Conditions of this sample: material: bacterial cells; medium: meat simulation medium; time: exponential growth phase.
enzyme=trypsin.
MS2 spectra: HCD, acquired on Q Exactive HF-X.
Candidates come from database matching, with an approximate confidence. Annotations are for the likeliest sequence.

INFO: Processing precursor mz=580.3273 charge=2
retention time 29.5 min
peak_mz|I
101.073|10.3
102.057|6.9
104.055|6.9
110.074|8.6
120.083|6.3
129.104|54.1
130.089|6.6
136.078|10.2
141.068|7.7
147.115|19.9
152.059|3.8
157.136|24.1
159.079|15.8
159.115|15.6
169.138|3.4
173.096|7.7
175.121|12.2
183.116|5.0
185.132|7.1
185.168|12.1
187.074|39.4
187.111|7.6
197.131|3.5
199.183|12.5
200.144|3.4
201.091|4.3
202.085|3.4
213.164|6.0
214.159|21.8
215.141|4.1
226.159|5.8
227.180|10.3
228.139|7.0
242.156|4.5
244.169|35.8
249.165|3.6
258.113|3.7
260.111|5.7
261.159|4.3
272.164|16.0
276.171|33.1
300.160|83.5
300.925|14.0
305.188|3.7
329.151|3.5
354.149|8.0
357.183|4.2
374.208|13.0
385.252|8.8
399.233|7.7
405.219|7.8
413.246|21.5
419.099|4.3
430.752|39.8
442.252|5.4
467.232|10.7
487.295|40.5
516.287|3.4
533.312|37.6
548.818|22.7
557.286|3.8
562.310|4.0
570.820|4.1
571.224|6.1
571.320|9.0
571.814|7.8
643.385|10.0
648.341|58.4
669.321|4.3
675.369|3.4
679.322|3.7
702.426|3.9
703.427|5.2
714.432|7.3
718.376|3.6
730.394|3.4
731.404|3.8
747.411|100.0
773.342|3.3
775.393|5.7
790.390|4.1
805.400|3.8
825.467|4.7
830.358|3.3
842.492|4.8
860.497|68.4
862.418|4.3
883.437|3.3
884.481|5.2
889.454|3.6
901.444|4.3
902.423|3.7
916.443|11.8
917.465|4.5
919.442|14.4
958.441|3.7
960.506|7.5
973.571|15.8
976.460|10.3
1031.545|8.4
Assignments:
- immonium E, 102.06
- a2, 159.08
- y1, 175.12
- int(IV-28), 185.17
- b2, 187.07
- int(II-28), 199.18
- int(IV), 213.16
- int(II), 227.18
- a3, 272.16
- y2, 276.17
- b3, 300.16
- y6(2+), 374.21
- a4, 385.25
- y3, 405.22
- b4, 413.25
- y7(2+), 430.75
- y8(2+), 487.30
- y4-17, 516.29
- y4, 533.31
- p-18(2+), 571.32
- p-17(2+), 571.81
- y5, 648.34
- y6, 747.41
- y7-18, 842.49
- y7, 860.50
- b8, 884.48
Peptide candidates: {"GEIIVDKETR": "99%"}
Mods: none
Elemental formula: C49H86N14O18
Cleavages seen: 8 of 9
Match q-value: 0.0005